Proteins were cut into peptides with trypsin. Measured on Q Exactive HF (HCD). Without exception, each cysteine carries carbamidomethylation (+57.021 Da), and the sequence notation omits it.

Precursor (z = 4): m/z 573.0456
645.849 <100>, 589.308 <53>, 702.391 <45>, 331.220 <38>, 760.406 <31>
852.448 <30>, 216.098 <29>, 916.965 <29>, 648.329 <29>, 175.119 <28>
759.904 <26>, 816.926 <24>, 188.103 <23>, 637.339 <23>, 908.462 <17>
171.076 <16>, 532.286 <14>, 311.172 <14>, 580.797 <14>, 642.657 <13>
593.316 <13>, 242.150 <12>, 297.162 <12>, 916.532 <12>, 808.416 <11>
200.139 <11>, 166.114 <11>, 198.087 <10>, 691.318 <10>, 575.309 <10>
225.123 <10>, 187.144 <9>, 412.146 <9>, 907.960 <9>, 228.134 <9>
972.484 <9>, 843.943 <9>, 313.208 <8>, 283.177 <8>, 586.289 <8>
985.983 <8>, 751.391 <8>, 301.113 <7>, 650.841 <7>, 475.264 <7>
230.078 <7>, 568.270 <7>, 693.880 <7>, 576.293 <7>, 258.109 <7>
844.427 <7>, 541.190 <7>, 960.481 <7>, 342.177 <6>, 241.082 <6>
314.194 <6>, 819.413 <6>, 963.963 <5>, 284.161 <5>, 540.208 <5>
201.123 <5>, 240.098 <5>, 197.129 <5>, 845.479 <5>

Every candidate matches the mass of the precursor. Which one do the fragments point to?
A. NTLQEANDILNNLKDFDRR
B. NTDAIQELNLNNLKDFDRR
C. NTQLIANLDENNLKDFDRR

Chosen: A (NTLQEANDILNNLKDFDRR). The counts of b and y ions that match are 16 for A, 10 for B and 10 for C.

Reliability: confident
Matched peaks: 645.849: y10++, 589.308: y9++, 702.391: y11++, 331.220: y2, 760.406: y12++ isotope, 852.448: y14++, 216.098: b2, 916.965: y15++, 175.119: y1, 759.904: y12++, 816.926: y13++, 188.103: a2, 637.339: y10-NH3++, 908.462: y15-NH3++, 532.286: y8++, 311.172: b3-H2O, 580.797: y9-NH3++, 593.316: y4, 242.150: int. LQ, 297.162: y4++, 808.416: y13-NH3++, 200.139: int. LN-CO, 166.114: y2++, 198.087: b2-H2O, 691.318: y5-NH3, 575.309: y4-H2O, 907.960: y15-H2O++, 228.134: int. LN, 972.484: y16-NH3++, 313.208: y2-H2O, 586.289: b5, 751.391: y12-NH3++, 301.113: int. AND, 475.264: y7++, 230.078: int. ND, 568.270: b5-H2O, 693.880: y11-NH3++, 576.293: y4-NH3, 258.109: int. QE, 342.177: int. LNN, 314.194: y2-NH3, 819.413: y6-NH3, 240.098: int. QE-H2O